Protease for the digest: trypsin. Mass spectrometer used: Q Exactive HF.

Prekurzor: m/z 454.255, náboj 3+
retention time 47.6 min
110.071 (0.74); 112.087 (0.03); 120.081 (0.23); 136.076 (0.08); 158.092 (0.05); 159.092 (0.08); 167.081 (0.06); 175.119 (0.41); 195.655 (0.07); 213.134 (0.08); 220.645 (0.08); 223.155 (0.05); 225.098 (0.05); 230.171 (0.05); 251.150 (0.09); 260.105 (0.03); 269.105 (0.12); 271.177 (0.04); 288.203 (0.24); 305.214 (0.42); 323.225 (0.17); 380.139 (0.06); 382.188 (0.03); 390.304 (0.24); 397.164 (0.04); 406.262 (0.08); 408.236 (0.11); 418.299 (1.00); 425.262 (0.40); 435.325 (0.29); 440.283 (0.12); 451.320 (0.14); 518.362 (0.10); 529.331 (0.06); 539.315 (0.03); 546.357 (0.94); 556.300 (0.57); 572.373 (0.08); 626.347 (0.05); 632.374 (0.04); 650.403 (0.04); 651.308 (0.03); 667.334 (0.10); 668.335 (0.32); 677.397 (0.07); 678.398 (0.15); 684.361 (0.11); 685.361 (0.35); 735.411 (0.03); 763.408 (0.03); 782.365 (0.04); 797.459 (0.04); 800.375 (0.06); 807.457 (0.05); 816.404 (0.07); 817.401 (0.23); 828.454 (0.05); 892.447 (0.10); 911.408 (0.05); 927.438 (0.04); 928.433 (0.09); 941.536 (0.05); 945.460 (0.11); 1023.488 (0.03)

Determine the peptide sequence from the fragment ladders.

Given a precursor m/z of 454.255 and a charge of 3+, the neutral mass equals 1359.743 Da.

y ions: C-terminus first, starting mass water plus a proton (19.018):
y1 175.119: +156.101 = R
y2 288.203: +113.084 = L/I
y3 425.262: +137.059 = H
y4 556.300: +131.038 = M
y5 684.361: +128.061 = Q
MH+ exceeds the last y ion by 676.39, corresponding to an unread stretch

The b series is read from the N-terminus and starts from a proton (1.007):
b1 418.299: +417.292 = L/I with the terminal +304.21
b2 546.357: +128.058 = Q
b3 677.397: +131.040 = M

The match is (tmtpro)-LQMQMHLR (calculated mass 1359.744 Da). Caveat: nothing in these steps tells L from I.

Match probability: 99%
Fragment ions: [(110.071, "imm H"), (112.087, "imm R-17"), (158.092, "y1-17"), (175.119, "y1"), (213.134, "y3^2+"), (223.155, "int(HL-28)"), (251.150, "int(HL)"), (260.105, "int(QM)"), (269.105, "int(MH)"), (271.177, "y2-17"), (288.203, "y2"), (305.214, "whole tag"), (382.188, "int(MHL)"), (390.304, "a1"), (397.164, "int(QMH)"), (408.236, "y3-17"), (418.299, "b1"), (425.262, "y3"), (518.362, "a2"), (529.331, "b2-17"), (546.357, "b2"), (556.300, "y4"), (667.334, "y5-17"), (677.397, "b3"), (684.361, "y5")]